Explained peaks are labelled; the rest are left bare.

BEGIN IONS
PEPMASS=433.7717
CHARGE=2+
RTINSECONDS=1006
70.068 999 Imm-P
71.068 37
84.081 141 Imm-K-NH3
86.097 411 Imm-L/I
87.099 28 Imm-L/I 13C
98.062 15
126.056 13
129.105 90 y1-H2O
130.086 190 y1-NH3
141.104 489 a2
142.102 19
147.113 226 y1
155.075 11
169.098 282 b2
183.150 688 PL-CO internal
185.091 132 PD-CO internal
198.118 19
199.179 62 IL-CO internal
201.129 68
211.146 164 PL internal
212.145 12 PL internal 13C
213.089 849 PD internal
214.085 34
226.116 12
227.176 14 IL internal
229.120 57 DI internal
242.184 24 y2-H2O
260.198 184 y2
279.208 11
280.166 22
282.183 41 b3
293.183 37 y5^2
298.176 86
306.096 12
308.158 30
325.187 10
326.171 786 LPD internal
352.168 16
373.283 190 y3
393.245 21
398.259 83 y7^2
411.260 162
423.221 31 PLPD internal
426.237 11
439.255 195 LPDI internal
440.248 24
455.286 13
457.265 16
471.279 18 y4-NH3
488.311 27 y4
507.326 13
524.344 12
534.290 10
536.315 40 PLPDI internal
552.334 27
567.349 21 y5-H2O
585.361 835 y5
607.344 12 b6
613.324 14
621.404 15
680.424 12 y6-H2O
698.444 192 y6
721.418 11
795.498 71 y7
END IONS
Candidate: APLPDILK 99%
PTMs: none
Chemical formula: C41H71N9O11
Error: +1.8 ppm
Explained intensity: 91%
Cleavages seen: 7 of 7
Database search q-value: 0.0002
Order not fixed by the main ion series: none

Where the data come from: Species: Apis mellifera. Recorded for this sample: material: sperm; time: adult male, 2-3 weeks after emergence; method: MudPIT, strong cation exchange then C18, Agilent QTOF. The protease used was trypsin.